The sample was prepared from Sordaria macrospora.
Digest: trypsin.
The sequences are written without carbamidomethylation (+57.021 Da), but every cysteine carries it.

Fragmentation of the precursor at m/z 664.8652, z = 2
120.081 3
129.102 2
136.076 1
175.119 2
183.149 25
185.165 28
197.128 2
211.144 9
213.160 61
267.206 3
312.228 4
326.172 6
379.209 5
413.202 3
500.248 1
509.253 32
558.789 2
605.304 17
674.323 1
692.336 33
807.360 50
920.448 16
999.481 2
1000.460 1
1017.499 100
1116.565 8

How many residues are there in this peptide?
A total of 12 residues.

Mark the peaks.
175.119 [y1 +R], 379.209 [y3 +FG], 605.304 [y5 +PE], 692.336 [y6 +S], 807.360 [y7 +D], 920.448 [y8 +I], 1017.499 [y9 +P], 509.253 [y9²⁺], 1116.565 [y10 +V], 558.789 [y10²⁺], 213.160 [b2 +VL], 312.228 [b3 +V], 674.323 [y6-H2O], 999.481 [y9-H2O], 500.248 [y9-H2O²⁺], 185.165 [a2], 183.149 [int PI-CO], 197.128 [int VP], 211.144 [int PI], 326.172 [int PID], 413.202 [int PIDS], 120.081 [imm(F)]

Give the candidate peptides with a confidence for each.
1. VLVPIDSPEFGR (99%)

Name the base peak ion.
It is y9 at m/z 1017.499: the last 9 residues (PIDSPEFGR), charge 1+.

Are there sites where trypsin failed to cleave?
Count: 0.

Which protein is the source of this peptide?
Phosphatidylserine decarboxylase proenzyme 2 (PSD2, A0A8S9A5E1), residues 920 to 931.

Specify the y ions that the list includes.
y1, y3, y5, y6, y7, y8, y9 and y10.